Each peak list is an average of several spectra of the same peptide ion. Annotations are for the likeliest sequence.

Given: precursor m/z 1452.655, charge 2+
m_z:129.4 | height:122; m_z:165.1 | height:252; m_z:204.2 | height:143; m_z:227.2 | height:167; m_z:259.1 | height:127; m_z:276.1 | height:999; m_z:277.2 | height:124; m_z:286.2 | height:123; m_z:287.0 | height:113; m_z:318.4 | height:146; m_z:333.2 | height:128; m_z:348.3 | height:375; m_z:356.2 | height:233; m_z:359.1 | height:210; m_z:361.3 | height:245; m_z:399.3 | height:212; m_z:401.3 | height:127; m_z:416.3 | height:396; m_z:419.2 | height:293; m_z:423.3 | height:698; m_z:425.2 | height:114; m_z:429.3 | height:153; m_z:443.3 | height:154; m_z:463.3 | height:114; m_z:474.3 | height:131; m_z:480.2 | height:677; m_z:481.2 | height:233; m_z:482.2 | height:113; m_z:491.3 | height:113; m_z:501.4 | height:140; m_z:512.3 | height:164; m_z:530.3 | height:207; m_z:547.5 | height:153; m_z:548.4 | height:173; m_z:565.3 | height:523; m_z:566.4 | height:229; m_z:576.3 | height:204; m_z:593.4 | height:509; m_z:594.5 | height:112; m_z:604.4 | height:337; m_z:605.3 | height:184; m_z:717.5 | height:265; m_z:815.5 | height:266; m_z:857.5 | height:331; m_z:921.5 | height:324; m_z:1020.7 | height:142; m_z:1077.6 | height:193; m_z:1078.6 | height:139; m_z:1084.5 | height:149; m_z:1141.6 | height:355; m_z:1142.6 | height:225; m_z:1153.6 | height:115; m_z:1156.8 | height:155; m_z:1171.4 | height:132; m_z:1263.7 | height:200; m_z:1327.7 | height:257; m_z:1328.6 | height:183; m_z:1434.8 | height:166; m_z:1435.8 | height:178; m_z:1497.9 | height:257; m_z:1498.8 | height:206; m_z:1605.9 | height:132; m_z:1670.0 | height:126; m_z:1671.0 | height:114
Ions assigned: y2 (204.2) | b2-NH3 (259.1) | b2 (276.1) | y4 (348.3) | y5-H2O (401.3) | y5 (419.2) | b3 (423.3) | b4-NH3 (463.3) | b4 (480.2) | b4 isotope (481.2) | y6-NH3 (530.3) | a5 (565.3) | b5-NH3 (576.3) | b5 (593.4) | b5 isotope (594.5) | y7 (604.4) | y8 (717.5) | y10 (921.5) | y11 (1084.5) | y12 (1141.6) | y12 isotope (1142.6) | y24 2+ (1156.8) | y14 (1327.7) | y14 isotope (1328.6) | y16 (1497.9) | y16 isotope (1498.8)
Peptide: M(+15.99)QFGIPEESSLGDGLGEGYGM(+15.99)LGQAGSGK
How sure: secure, 99%
Mods: oxidation on M1 and oxidation on M21; Chemical formula: C122H190N32O46S2; Bonds covered: 14 of 28; Order taken from the database: M1-Q2, P6-D13, G14-L15, G16-E17, G20-M21, G23-Q24, G26-S27, G28-K29

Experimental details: The sample was obtained from Zea mays. The spectra were recorded with HCD fragmentation. Expect fragment mass errors of up to 0.5 m/z.